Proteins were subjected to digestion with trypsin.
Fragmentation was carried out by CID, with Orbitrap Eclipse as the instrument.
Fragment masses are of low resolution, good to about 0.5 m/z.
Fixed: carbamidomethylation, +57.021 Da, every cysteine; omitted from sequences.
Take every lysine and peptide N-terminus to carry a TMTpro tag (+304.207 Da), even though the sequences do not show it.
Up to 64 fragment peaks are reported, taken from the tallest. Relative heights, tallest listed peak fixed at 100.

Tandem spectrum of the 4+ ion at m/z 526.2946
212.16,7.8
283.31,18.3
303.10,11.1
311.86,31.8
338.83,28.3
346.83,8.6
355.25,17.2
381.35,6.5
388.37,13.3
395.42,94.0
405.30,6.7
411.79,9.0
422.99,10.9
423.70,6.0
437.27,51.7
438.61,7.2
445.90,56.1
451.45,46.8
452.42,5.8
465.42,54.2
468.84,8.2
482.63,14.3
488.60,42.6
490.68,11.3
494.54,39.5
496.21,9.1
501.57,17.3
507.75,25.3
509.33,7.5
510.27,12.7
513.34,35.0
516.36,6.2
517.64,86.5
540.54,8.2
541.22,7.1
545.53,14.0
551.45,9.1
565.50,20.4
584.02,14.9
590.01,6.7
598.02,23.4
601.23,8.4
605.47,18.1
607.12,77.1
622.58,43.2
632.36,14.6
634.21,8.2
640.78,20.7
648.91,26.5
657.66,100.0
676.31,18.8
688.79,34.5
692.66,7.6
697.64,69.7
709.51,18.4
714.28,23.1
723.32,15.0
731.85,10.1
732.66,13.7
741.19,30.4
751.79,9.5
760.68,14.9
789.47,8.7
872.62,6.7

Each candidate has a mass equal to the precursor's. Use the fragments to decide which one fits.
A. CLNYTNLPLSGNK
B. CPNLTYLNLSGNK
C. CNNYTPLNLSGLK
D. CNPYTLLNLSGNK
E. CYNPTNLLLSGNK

CPNLTYLNLSGNK, listed as B.

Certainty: 0.99
Marked peaks: 451.45 (y1) | 565.50 (y2) | 283.31 (y2(2+)) | 622.58 (y3) | 311.86 (y3(2+)) | 709.51 (y4) | 468.84 (y6(2+)) | 607.12 (y8(2+)) | 657.66 (y9(2+)) | 714.28 (y10(2+)) | 465.42 (b1) | 789.47 (b4) | 584.02 (b7(2+)) | 697.64 (b9(2+)) | 741.19 (b10(2+)) | 605.47 (y3-NH3) | 516.36 (y7-H2O(2+)) | 872.62 (b5-H2O) | 760.68 (b11-H2O(2+)) | 437.27 (a1) | 452.42 (y1+i)